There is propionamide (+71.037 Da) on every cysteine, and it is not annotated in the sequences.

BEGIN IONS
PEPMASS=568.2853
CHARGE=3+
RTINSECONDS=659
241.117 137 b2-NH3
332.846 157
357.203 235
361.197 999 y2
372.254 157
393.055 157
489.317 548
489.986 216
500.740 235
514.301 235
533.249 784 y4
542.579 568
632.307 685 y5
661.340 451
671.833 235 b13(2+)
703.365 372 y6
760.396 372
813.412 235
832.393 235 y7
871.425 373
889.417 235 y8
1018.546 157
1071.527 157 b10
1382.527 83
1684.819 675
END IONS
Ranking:
1. KEVKEEAGEAVGDWR [90%]
Mods: none | Chemical formula: C73H115N21O26 | Precursor mass error: +1.1 ppm | Explained intensity: 44% | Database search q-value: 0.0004 | Order taken from the database: K1-A7, G12-D13, W14-R15

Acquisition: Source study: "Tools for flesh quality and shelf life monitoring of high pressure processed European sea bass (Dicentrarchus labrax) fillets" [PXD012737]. The sample analysed here came from Dicentrarchus labrax. Experimental condition: run type: pooled QC. Cleaved with trypsin. The spectra were recorded on TripleTOF 5600.